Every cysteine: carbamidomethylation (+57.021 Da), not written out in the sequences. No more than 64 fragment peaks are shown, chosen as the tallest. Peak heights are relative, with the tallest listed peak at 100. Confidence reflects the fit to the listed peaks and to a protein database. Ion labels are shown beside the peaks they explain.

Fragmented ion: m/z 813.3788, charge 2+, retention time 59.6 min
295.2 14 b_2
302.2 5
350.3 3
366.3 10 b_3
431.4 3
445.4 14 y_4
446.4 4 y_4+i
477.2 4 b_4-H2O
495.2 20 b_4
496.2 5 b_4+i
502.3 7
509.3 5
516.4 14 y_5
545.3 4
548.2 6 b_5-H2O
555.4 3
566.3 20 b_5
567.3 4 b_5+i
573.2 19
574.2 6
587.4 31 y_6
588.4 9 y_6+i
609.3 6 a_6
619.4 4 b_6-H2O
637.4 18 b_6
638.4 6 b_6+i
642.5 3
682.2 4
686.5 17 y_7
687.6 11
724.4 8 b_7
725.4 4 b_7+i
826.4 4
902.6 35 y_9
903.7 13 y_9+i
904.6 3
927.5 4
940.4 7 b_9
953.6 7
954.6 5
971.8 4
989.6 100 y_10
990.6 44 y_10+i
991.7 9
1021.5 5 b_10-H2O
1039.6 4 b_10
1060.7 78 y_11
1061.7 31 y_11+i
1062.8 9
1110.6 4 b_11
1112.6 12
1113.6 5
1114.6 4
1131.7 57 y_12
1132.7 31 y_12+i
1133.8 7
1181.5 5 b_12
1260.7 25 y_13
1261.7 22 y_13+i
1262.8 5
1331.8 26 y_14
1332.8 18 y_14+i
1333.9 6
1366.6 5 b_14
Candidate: M[+15.9949]M[+15.9949]AEAASTDVAAGQIK, very strong, 99%
Calculated monoisotopic mass: 1624.7437 Da | Error: -0.4 ppm | Matched intensity: 82% | Bonds covered: 11 of 15 | Protein: Outer membrane protein (B9G79_05480, A0A1Z3ND74) | Protein's organism: Bdellovibrio bacteriovorus | Stretches of unproven order: T8-D9, G13-Q14, I15-K16

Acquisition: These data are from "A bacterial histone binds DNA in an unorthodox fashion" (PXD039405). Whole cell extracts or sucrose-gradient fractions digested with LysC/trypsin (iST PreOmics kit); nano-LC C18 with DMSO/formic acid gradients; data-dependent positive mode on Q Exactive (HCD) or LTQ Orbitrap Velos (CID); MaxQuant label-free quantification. Sample conditions: organism: Bdellovibrio bacteriovorus; material: cells; extract: sucrose gradient top fraction (soluble cytosolic proteins); method: LTQ Orbitrap Velos, CID, 120 min stepped gradient. Proteolytic enzyme: trypsin. Ion dissociation was performed by CID. The fragment scans are low resolution (about ±0.5 m/z).